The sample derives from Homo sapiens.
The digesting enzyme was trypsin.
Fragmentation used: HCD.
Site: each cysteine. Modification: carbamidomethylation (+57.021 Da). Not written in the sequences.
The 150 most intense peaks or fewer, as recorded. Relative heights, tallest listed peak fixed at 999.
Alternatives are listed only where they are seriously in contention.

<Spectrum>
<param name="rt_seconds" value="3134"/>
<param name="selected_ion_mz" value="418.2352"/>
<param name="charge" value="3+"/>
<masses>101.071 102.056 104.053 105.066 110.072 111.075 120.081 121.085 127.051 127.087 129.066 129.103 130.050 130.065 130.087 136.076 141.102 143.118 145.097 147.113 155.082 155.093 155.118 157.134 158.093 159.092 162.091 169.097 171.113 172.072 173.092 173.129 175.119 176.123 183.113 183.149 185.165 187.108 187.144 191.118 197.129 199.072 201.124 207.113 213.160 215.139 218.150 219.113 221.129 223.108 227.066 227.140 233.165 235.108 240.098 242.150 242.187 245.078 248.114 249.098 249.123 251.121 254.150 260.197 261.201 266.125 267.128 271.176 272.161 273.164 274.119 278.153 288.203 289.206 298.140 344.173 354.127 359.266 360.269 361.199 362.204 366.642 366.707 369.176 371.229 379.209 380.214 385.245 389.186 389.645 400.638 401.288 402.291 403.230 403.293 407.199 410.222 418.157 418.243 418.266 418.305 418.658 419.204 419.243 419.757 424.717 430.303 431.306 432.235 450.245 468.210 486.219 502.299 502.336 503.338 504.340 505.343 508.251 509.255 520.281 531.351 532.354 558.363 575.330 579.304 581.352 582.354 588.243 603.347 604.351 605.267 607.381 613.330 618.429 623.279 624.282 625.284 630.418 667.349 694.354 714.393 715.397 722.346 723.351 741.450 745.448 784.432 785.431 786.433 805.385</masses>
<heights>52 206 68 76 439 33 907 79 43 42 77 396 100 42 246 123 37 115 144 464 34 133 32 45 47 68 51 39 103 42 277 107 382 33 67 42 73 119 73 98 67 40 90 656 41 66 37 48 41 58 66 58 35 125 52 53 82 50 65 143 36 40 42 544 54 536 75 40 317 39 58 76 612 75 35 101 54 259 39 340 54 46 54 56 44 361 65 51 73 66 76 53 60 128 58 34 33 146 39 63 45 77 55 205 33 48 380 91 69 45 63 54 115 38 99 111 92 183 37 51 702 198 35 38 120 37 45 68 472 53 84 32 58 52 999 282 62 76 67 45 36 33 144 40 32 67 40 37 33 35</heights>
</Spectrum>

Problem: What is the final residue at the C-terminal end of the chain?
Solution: Lysine (K).

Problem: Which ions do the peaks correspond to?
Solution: imm. Q at 101.07; imm. E at 102.06; imm. H at 110.07; imm. H iso1 at 111.08; y1-H2O at 129.10; y1-NH3 at 130.09; y1 at 147.11; y2-H2O at 242.19; b2-H2O at 248.11; b2-NH3 at 249.10; internal VTA-H2O at 254.15; y2 at 260.20; y2 iso1 at 261.20; b2 at 266.13; b2 iso1 at 267.13; internal VTA at 272.16; internal VTA iso1 at 273.16; y3 at 359.27; y3 iso1 at 360.27; b3-H2O at 361.20; b3-H2O iso1 at 362.20; internal VTAV at 371.23; b3 at 379.21; b3 iso1 at 380.21; internal TAVL at 385.25; y4 at 430.30; y4 iso1 at 431.31; internal QLED at 486.22; b4 at 508.25; b4 iso1 at 509.26; y5 at 531.35; y5 iso1 at 532.35; b5-H2O at 605.27; b5 at 623.28; b5 iso1 at 624.28; b5 iso2 at 625.28; y6 at 630.42; a6 at 694.35; b6 at 722.35; b6 iso1 at 723.35; y7 at 745.45; b7-H2O at 805.39

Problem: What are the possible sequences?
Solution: HQLEDVTAVLK
P(correct): 0.99

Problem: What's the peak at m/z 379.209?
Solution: The peak at m/z 379.209 is assigned to b3, which represents the first 3 residues (HQL), charge 1+.

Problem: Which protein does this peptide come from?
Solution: Arf-GAP with Rho-GAP domain, ANK repeat and PH domain-containing protein 2 (ARAP2, Q8WZ64), residues 1180 to 1190.

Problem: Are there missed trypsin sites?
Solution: The peptide contains none.

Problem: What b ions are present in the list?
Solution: b2, b3, b4, b5 and b6.